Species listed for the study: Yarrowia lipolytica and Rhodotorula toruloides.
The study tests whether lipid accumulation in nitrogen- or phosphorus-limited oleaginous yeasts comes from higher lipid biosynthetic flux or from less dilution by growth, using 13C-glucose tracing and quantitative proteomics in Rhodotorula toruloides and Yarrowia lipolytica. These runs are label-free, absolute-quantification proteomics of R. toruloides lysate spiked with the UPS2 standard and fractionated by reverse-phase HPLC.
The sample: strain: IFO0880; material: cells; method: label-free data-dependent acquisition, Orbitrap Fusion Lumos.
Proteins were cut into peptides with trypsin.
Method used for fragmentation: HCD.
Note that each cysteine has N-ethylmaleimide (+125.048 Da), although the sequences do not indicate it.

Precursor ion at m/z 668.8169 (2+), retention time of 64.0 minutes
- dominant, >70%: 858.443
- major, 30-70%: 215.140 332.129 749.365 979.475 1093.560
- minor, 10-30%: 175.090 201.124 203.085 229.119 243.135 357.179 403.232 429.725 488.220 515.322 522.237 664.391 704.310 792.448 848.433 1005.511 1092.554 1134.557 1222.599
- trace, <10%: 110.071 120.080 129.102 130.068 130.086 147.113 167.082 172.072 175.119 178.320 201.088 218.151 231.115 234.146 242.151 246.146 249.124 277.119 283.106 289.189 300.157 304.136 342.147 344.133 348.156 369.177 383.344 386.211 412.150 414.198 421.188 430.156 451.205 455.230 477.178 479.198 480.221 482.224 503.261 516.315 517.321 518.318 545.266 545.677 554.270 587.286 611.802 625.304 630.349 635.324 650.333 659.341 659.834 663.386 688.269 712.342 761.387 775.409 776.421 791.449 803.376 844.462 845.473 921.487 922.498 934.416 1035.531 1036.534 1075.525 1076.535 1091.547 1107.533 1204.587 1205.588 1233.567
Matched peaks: y8 (858.443), b3 (332.129), y5 (515.322), y8(2+) (429.725), b2 (203.085), y9 (1005.511), a2 (175.090), y10 (1134.557), y11 (1205.588), y9(2+) (503.261), b4 (479.198), y1 (147.113), int. PMDPAL (625.304), a4 (451.205), y6 (630.349), F immonium (120.080), int. AEF (348.156), y1-18 (129.102), y7 (761.387), y2 (234.146), y1-17 (130.086), a3 (304.136)
Putative peptide: MAEFPMDPALSK
Confidence in the match: firm
PTMs: none; Chemical formula: C59H93N13O18S2; Error: -0.8 ppm; Intensity explained: 35%; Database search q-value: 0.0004; Observed mass: 1335.619 Da; Order not shown by the fragments: P8-L10